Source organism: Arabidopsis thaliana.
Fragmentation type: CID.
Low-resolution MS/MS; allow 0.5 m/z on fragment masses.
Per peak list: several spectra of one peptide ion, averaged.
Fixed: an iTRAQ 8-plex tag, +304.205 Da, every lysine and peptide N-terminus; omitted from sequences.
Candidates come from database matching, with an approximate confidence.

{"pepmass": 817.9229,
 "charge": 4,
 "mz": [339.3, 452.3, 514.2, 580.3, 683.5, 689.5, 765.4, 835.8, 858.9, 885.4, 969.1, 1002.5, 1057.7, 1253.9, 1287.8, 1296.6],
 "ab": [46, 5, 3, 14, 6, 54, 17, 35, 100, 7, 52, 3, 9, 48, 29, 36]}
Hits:
* MPTEDPTDEALKEFYESPEK	probable, 90%
Modifications: only the fixed ones
Explained intensity: 52%
Bonds covered: 5 of 19
Organism: Arabidopsis thaliana
What each peak is: 580.3 is y2; 339.3 is y3(2+); 765.4 is y14(3+); 1253.9 is y16(2+); 969.1 is b12(2+); 1296.6 is b17(2+); 1287.8 is b17-18(2+)